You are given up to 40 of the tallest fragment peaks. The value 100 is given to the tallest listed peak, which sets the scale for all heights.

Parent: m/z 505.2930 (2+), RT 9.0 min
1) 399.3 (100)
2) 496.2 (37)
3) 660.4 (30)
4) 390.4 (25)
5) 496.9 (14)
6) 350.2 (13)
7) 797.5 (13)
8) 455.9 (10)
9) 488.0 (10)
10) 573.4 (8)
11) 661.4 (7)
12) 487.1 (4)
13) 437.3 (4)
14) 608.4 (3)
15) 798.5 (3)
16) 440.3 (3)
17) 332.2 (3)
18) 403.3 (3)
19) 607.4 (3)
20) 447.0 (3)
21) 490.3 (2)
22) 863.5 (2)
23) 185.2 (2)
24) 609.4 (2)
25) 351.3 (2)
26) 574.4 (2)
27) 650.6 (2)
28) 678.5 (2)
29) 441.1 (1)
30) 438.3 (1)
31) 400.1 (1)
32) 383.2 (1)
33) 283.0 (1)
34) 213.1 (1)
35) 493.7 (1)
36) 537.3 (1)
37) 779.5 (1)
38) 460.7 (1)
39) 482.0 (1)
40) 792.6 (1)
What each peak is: y4 (403.3) | y6 +AV (573.4) | y7 +S (660.4) | y8 +H (797.5) | y8++ (399.3) | y9++ +L (455.9) | b3 +VLH (350.2) | b4 +S (437.3) | b6 +AV (607.4) | b7 +A (678.5) | b9 +NA (863.5) | y8-H2O++ (390.4) | y9-H2O++ (447.0) | b5-H2O (490.3) | precursor-H2O++ (496.2) | b3 13C (351.3) | b4 13C (438.3) | y6 13C (574.4) | y8 13C (798.5)
Call: VLHSAVANAK
Assignment confidence: very high
Other possibilities: -
Chemical formula: C44H76N14O13
Calculated mass: 1008.5716 Da
Error: -0.2 ppm
Explained intensity: 81%
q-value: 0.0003
Measured neutral mass: 1008.571 Da

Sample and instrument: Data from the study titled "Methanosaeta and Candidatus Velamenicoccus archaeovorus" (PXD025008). Metaproteomics of a methanogenic limonene-degrading enrichment culture containing Methanosaeta and the Omnitrophica (OP3) epibiont Candidatus Velamenicoccus archaeovorus, to study its predatory metabolism. Two replicate cultures were split by differential centrifugation into three cell fractions (10kS cells, 100S aggregates, 100S cells), each separated by SDS-PAGE into 10 gel slices. The sample was digested using trypsin. Run on LTQ Orbitrap Velos, fragmented with CID. MS2 resolution: low (0.5 m/z tolerance).